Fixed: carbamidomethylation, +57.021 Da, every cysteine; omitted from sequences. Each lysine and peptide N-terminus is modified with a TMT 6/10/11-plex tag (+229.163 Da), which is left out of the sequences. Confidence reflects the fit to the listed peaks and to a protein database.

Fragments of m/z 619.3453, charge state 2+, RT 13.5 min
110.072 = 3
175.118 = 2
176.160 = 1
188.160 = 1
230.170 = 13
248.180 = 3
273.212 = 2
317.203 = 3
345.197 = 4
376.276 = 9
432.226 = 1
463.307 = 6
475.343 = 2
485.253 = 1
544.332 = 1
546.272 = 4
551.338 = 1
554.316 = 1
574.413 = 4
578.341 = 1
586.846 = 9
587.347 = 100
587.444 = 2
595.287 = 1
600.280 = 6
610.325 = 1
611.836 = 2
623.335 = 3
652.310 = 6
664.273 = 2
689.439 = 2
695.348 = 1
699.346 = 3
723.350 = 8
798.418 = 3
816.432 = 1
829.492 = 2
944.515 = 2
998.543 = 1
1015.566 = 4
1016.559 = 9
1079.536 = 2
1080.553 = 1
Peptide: DGM[Oxidation]DVVK, probability 0.90
Modifications: oxidation on M3; Error: -2.4 ppm; Backbone bonds with an ion: 5 of 6; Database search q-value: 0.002; Protein match: E3 SUMO-protein ligase RanBP2 (LOC776067, A0A8V0YKW9); Precursor neutral mass: 1236.676 Da
Explained peaks: y1 at 376.276; y2 at 475.343; y3 at 574.413; y4 at 689.439; b1 at 345.197; y6-64 at 829.492; b3-64 at 485.253; b4-64 at 600.280; b5-64 at 699.346; b6-64 at 798.418; a1 at 317.203; prec-64^2 at 587.347; tag ion at 230.170

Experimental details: The origin of the sample is Gallus gallus. Conditions of this sample: strain: specific-pathogen-free chicken; material: bursa of Fabricius; fraction: 5. The proteins underwent trypsin digestion. MS/MS on Q Exactive Plus, fragmentation by HCD.